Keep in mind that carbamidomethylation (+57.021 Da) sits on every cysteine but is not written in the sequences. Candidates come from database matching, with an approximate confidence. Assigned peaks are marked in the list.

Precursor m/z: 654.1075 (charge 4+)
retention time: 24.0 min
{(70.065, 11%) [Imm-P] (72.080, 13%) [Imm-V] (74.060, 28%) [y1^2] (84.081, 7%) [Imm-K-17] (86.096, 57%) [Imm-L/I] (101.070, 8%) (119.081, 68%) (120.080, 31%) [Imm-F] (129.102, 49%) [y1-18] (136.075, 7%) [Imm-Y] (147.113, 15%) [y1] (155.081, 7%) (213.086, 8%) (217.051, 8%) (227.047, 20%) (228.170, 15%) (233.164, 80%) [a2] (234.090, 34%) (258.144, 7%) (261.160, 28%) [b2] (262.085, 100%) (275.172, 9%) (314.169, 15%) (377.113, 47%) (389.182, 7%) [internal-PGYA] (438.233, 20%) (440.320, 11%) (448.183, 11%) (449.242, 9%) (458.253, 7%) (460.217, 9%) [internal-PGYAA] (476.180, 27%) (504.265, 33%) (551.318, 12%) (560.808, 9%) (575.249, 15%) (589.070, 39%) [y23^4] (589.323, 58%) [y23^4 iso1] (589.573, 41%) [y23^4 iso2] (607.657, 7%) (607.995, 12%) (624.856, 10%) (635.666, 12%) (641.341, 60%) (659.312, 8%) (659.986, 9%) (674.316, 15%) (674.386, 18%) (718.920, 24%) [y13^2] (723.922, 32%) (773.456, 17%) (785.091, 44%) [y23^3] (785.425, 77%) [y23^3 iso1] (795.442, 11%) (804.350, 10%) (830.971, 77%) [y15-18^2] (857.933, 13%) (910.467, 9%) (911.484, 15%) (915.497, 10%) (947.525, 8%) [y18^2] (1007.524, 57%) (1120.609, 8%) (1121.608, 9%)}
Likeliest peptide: FLPGYAAGASELPLKVHETAVMALK
Match probability: 0.90
Modified residues: none | Formula: C121H193N29O33S | Share of listed intensity explained: 46% | Bond coverage: 4 of 24 | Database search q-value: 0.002 | Precursor neutral mass: 2612.401 Da

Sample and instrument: Proteins were subjected to digestion with trypsin. The spectra were recorded with CID fragmentation.